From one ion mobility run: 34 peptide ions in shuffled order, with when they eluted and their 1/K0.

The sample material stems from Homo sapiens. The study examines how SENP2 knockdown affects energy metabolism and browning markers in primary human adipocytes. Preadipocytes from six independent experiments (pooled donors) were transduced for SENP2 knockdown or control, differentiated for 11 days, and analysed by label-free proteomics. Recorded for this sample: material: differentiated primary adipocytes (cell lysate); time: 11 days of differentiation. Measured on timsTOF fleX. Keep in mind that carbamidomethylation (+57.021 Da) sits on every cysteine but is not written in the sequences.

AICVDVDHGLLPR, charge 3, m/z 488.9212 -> 1/K0 0.816, RT 35.1 min
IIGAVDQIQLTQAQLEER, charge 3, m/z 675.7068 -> 1/K0 0.936, RT 46.4 min
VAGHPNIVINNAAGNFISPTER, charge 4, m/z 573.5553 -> 1/K0 0.892, RT 36.3 min
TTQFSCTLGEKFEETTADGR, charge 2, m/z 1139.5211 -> 1/K0 1.187, RT 35.5 min
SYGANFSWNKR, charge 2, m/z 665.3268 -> 1/K0 0.945, RT 21.7 min
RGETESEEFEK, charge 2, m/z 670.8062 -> 1/K0 0.963, RT 5.4 min
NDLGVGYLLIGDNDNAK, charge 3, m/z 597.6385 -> 1/K0 0.873, RT 53.8 min
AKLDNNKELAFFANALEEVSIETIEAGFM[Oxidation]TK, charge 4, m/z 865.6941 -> 1/K0 1.058, RT 80.5 min
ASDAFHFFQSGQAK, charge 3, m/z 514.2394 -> 1/K0 0.754, RT 33.8 min
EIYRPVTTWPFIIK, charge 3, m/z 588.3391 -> 1/K0 0.882, RT 61.7 min
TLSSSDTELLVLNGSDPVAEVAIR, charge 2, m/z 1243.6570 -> 1/K0 1.284, RT 64.2 min
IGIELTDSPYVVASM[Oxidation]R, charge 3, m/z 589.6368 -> 1/K0 0.837, RT 47.0 min
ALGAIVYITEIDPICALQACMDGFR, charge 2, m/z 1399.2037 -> 1/K0 1.381, RT 80.7 min
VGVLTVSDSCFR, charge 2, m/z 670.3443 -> 1/K0 0.951, RT 35.1 min
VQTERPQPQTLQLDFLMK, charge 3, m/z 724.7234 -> 1/K0 0.883, RT 51.9 min
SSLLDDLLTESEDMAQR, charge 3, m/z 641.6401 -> 1/K0 0.867, RT 79.9 min
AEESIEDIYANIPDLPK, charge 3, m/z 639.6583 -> 1/K0 0.884, RT 63.8 min
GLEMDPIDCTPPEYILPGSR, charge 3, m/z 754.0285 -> 1/K0 0.869, RT 56.3 min
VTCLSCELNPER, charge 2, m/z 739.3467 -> 1/K0 0.967, RT 23.4 min
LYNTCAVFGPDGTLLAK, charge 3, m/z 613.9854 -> 1/K0 0.907, RT 49.2 min
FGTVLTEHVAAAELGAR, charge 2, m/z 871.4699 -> 1/K0 1.122, RT 38.5 min
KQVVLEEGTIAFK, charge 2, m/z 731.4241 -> 1/K0 0.994, RT 31.7 min
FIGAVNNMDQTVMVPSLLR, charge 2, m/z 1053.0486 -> 1/K0 1.176, RT 64.8 min
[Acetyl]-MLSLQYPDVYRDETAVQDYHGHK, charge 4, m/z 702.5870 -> 1/K0 0.883, RT 48.5 min
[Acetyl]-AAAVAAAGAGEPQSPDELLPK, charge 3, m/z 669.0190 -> 1/K0 0.943, RT 50.2 min
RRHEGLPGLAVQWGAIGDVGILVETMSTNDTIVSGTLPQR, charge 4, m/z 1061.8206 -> 1/K0 0.983, RT 79.5 min
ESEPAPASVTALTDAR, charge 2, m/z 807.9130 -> 1/K0 1.026, RT 27.9 min
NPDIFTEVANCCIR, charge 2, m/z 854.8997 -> 1/K0 1.051, RT 49.1 min
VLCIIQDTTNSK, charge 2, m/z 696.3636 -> 1/K0 0.956, RT 27.1 min
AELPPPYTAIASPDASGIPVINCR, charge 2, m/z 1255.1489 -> 1/K0 1.283, RT 54.7 min
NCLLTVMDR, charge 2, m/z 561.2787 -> 1/K0 0.878, RT 35.5 min
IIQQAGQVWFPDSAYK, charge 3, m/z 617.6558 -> 1/K0 0.876, RT 45.8 min
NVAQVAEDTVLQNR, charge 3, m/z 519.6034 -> 1/K0 0.815, RT 39.8 min
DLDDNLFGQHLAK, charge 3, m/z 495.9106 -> 1/K0 0.780, RT 38.4 min